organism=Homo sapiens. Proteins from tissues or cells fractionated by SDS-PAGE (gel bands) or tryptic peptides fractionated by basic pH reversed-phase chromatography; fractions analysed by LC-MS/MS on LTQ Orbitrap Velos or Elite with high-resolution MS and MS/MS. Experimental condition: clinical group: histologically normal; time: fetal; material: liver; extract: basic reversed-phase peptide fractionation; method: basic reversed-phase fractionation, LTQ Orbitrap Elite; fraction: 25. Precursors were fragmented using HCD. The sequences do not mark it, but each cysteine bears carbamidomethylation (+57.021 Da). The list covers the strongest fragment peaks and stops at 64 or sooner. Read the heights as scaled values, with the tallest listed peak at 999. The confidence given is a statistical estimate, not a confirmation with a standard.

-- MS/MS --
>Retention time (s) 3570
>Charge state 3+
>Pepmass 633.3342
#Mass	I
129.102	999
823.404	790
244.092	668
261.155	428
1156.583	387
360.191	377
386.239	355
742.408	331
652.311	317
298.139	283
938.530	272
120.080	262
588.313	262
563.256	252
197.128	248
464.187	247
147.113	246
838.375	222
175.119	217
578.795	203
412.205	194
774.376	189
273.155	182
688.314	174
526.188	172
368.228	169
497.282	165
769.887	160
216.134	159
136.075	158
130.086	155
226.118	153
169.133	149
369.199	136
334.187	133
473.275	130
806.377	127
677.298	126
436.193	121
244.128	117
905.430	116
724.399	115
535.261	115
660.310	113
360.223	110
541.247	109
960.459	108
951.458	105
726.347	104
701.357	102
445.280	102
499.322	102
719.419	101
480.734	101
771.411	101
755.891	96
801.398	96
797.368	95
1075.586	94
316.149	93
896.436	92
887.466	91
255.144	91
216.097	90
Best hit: GGELGSKIPVHPNDHVNK
Probability correct: 0.99
Alternatives: nothing close
Modified residues: none
Molecular formula: C82H132N26O26
Monoisotopic mass: 1896.9806 Da
Precursor error: +0.1 ppm
Intensity explained: 64%
Bond coverage: 10 of 17
Protein match: Fumarate hydratase, mitochondrial (FH, P07954)
Residues: 166-183
Taxon: Homo sapiens
Observed mass: 1896.981 Da
Order taken from the database: G1-E3, G5-I8, P9-V10, N13-D14
Peak identities:
147.113 → y(1)+
261.155 → y(2)+
360.223 → y(3)+
497.282 → y(4)+
726.347 → y(6)+
823.404 → y(7)+
412.205 → y(7)++
960.459 → y(8)+
480.734 → y(8)++
1156.583 → y(10)+
578.795 → y(10)++
771.411 → y(14)++
244.092 → b(3)+
742.408 → b(8)+
938.530 → b(10)+
1075.586 → b(11)+
701.357 → b(14)++
769.887 → b(15)++
129.102 → y(1)-H2O+
130.086 → y(1)-NH3+
244.128 → y(2)-NH3+
806.377 → y(7)-NH3+
724.399 → b(8)-H2O+
216.097 → a(3)+
169.133 → int. PV-CO
197.128 → int. PV
216.134 → int. SK
255.144 → int. GSK-H2O
273.155 → int. GSK
334.187 → int. PVH
386.239 → int. LGSK
464.187 → int. HPND
563.256 → int. PNDHV
660.310 → int. PVHPND
677.298 → int. PNDHVN